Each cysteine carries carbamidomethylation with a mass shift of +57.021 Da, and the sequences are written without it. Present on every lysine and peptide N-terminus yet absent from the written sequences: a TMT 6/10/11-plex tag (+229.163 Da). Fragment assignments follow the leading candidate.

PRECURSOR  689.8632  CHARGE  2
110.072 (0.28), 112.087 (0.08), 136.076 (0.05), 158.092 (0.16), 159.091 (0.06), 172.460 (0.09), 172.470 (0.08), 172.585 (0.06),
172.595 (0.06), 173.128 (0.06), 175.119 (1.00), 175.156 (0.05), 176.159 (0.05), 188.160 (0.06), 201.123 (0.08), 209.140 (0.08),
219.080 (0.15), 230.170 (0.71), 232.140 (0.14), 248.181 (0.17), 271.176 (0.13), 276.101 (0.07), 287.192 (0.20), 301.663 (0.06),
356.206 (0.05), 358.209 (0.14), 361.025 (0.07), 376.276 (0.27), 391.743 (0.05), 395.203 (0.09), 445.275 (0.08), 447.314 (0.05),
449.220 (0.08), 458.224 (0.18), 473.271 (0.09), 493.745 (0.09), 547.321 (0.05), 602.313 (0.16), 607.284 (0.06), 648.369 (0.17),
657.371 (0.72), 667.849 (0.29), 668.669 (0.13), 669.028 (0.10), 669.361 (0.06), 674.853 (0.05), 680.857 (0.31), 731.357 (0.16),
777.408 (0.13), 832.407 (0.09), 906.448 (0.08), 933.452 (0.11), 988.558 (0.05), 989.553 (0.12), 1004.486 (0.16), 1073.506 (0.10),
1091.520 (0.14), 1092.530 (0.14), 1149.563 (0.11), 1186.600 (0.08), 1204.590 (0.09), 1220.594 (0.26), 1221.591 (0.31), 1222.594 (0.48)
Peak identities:
175.119,y1 +R
547.321,y5
648.369,y6 +T
777.408,y7 +E
906.448,y8 +E
1092.530,y9 +W
287.192,b1 +G
473.271,b2 +W
602.313,b3 +E
731.357,b4 +E
832.407,b5 +T
933.452,b6 +T
1004.486,b7 +A
1091.520,b8 +S
1204.590,b9 +L
158.092,y1-17
271.176,y2-17
358.209,y3-17
1073.506,b8-18
1186.600,b9-18
445.275,a2
680.857,precursor-18^2
112.087,imm. R-17
159.091,imm. W
230.170,whole tag
Top candidate: GWEETTASLR (99%)
Mods: only the fixed ones | Molecular formula: C57[13C]4H96N15[15N]O20 | Monoisotopic mass: 1377.7091 Da | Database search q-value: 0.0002 | Species: Oceanidesulfovibrio marinus | Measured neutral mass: 1377.712 Da

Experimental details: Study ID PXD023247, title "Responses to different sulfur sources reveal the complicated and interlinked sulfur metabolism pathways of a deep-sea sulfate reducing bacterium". This one is from Oceanidesulfovibrio marinus. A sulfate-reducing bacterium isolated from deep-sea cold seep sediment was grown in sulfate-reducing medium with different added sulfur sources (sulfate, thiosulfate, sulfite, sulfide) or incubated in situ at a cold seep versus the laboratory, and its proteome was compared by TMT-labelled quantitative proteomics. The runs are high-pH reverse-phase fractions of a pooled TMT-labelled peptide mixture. Recorded for this sample: run type: fraction series; strain: CS1; material: cells. The digest was prepared with trypsin. Spectra were recorded on Q Exactive Plus using HCD fragmentation.